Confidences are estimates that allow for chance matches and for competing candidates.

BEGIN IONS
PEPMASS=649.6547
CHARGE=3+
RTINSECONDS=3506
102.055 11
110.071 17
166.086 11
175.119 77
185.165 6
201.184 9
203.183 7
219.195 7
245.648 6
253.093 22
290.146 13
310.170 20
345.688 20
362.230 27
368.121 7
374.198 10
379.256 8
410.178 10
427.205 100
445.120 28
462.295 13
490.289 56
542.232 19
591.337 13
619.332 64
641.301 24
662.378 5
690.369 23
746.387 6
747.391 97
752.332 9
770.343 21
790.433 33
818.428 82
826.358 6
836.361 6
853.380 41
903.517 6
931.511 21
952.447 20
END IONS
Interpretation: (itraq8)-GQEAGALVM(ox)EVDHDR (99%)
Modifications: an iTRAQ 8-plex tag on the N-terminus and oxidation on M9 | Molecular formula: C73[13C]7H131N24[15N]O29S | Calculated mass: 1945.9470 Da | Intensity explained: 85% | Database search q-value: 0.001 | Protein match: Ankyrin repeat domain 13 family, member D (Predicted) (Ankrd13d, A6HYX0) | Position in protein: 179-193 | Neutral mass: 1945.942 Da
Assignments: 175.119 y1 | 290.146 y2 | 427.205 y3 | 542.232 y4 | 641.301 y5 | 770.343 y6 | 362.230 b1 | 490.289 b2 | 619.332 b3 | 690.369 b4 | 747.391 b5 | 818.428 b6 | 931.511 b7 | 410.178 y3-NH3 | 752.332 y6-H2O | 853.380 y7-CH4SO | 952.447 y8-CH4SO | 462.295 a2 | 591.337 a3 | 662.378 a4 | 790.433 a6 | 903.517 a7 | 253.093 internal-DH | 368.121 internal-DHD | 102.055 imm E | 110.071 imm H

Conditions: The analysed material came from Rattus rattus. The sample: material: INS-1E insulinoma cells; strain: INS-1E. The peptides result from digestion with trypsin. The instrument was LTQ Orbitrap Velos, and the fragmentation method was HCD.